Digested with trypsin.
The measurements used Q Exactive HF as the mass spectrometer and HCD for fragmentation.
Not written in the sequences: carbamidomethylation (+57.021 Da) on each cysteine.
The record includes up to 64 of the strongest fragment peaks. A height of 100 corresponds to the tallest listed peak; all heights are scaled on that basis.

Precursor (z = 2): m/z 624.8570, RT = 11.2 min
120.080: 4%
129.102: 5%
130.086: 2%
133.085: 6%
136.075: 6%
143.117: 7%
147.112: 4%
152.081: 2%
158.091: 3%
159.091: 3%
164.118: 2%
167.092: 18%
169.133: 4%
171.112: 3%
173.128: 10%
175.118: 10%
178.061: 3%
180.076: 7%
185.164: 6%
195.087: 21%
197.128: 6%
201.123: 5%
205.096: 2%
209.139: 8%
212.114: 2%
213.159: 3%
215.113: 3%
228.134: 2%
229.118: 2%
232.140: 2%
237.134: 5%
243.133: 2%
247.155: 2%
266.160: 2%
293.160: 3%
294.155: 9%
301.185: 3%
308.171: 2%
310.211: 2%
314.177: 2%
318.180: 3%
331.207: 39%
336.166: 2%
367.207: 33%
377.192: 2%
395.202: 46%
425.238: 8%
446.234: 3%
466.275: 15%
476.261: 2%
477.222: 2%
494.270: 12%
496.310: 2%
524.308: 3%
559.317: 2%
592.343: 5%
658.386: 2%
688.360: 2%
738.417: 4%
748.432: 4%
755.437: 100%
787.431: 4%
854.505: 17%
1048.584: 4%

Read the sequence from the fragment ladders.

The neutral mass calculated from the precursor m/z 624.8570 and charge 2+ is 1247.699 Da.

y ladder as read from the C-terminus, with water plus a proton (19.018) as the base:
y1 175.118: +156.100 = R
y2 232.140: +57.022 = G
y3 331.207: +99.067 = V
y4 446.234: +115.027 = D
y5 559.317: +113.083 = L/I
y6 658.386: +99.069 = V
y7 755.437: +97.051 = P
y8 854.505: +99.068 = V
y10 1048.584: +194.079 = a gap that may be G + H (this step gives no order)
From: last y ion; to: whole peptide (MH+); difference: 200.12 = a gap that may be L/I + S, or T + V (this step gives no order)

We read the b series from the N-terminus, starting from a proton (1.007):
b2 201.123: +200.116 = a gap that may be L/I + S, or T + V (this step gives no order)
b4 395.202: +194.079 = a gap that may be G + H (this step gives no order)
b5 494.270: +99.068 = V

Sequence with mass gaps: <gap 200.116><gap 194.079>VPVLDVGR. I and L are not distinguished.

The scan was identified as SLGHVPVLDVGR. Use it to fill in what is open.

- SL: calculated 200.116, observed 200.116
- GH: calculated 194.080, observed 194.079
Peptide mass: 1247.699 Da (calculated).

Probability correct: 0.99
Interpreted peaks:
mz,ion
755.437,y(7)+
395.202,b(4)+
331.207,y(3)+
367.207,a(4)+
195.087,internal GH
167.092,internal GH-CO
854.505,y(8)+
466.275,a(5)+
494.270,b(5)+
175.118,y(1)+
173.128,a(2)+
294.155,internal GHV
209.139,internal HV-CO
425.238,internal PVLD
143.117,internal LG-CO
197.128,internal VP
185.164,internal VL-CO
237.134,internal HV
201.123,b(2)+
738.417,y(7)-NH3+
1048.584,y(10)+
169.133,internal VP-CO
524.308,internal PVLDV
213.159,internal VL
446.234,y(4)+
215.113,y(2)-NH3+
158.091,y(1)-NH3+
171.112,internal LG
232.140,y(2)+
314.177,y(3)-NH3+
308.171,internal LGH
559.317,y(5)+
229.118,internal LD
476.261,b(5)-H2O+
377.192,b(4)-H2O+
658.386,y(6)+
310.211,internal PVL